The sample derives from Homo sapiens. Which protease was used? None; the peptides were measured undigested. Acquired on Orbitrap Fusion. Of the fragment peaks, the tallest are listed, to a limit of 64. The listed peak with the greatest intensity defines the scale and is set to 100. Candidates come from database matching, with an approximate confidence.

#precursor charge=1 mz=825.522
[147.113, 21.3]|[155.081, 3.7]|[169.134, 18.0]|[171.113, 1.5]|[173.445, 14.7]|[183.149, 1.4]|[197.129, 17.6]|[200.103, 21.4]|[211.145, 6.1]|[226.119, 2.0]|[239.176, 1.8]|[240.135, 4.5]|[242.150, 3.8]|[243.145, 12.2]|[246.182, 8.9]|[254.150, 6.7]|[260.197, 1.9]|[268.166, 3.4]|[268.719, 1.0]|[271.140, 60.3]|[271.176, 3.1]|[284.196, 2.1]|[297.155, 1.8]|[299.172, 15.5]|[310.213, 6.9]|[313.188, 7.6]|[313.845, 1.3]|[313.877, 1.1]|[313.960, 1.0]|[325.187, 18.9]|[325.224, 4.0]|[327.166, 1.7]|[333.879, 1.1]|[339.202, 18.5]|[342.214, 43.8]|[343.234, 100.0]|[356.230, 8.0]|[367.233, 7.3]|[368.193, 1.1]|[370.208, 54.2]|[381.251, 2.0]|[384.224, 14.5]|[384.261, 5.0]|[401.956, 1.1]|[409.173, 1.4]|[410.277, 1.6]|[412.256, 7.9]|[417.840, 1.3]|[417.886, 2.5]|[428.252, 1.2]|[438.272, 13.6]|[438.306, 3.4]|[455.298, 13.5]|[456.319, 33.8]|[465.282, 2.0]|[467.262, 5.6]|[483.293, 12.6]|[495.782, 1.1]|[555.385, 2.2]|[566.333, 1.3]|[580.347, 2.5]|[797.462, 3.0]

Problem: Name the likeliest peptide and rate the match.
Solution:
#1 AGAAVLPVK [99%]

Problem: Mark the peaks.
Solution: 147.113 (y1); 169.134 (internal PV-CO); 171.113 (internal AV); 183.149 (internal LP-CO); 197.129 (internal PV); 200.103 (b3); 211.145 (internal LP); 242.150 (internal AAV); 243.145 (a4); 246.182 (y2); 271.140 (b4); 284.196 (internal AVL); 299.172 (internal GAAV); 310.213 (internal VLP); 325.224 (y3-H2O); 342.214 (a5); 343.234 (y3); 370.208 (b5); 381.251 (internal AVLP); 438.306 (y4-H2O); 455.298 (a6); 456.319 (y4); 465.282 (b6-H2O); 483.293 (b6); 555.385 (y5); 580.347 (b7)

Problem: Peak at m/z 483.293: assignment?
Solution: m/z 483.293, ion b6, the first 6 residues (AGAAVL), charge 1+.

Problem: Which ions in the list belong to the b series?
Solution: b3, b4, b5, b6 and b7.

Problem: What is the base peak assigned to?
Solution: m/z 343.234 is assigned as y3, that is, the last 3 residues (PVK), charge 1+.

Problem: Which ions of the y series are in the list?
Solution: y1, y2, y3, y4 and y5.